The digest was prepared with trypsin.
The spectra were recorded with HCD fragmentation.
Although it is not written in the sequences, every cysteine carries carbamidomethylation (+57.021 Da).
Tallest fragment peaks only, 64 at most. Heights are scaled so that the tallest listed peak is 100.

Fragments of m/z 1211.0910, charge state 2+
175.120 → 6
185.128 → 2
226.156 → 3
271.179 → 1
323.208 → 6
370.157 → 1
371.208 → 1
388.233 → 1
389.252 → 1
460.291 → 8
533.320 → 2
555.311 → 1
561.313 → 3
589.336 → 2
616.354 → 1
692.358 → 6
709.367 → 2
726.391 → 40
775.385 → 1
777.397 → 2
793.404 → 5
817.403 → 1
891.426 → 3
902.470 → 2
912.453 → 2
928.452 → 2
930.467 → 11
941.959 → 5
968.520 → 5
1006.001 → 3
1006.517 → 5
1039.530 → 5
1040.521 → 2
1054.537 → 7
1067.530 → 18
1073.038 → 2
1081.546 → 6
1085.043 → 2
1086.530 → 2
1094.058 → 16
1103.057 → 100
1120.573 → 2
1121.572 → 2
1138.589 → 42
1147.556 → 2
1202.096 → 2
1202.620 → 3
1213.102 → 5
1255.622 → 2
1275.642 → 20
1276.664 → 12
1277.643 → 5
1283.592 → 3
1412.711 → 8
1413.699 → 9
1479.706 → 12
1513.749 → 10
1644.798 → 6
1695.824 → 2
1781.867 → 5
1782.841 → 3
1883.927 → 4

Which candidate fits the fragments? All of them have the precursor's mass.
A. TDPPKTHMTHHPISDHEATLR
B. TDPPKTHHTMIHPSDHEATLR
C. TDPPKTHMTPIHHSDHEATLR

Which one? A, TDPPKTHMTHHPISDHEATLR. Number of matched b and y ions: 20 for A, 16 for B and 17 for C.

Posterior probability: 99%
Fragment annotation: 175.120 y1; 226.156 PK internal; 271.179 y2-NH3; 323.208 PPK internal; 370.157 THM internal; 389.252 y3; 460.291 y4; 561.313 PPKTH internal; 589.336 y5; 692.358 PPKTHM internal; 709.367 y6-NH3; 726.391 y6; 777.397 b7; 891.426 y15²⁺; 928.452 y8; 941.959 y16²⁺; 1006.001 y17²⁺; 1054.537 y18²⁺; 1094.058 y19-H2O²⁺; 1103.057 y19²⁺; 1120.573 y10-H2O; 1121.572 y10-NH3; 1138.589 y10; 1202.096 prec-H2O²⁺; 1275.642 y11; 1283.592 b11; 1412.711 y12; 1513.749 y13; 1644.798 y14; 1695.824 b15; 1781.867 y15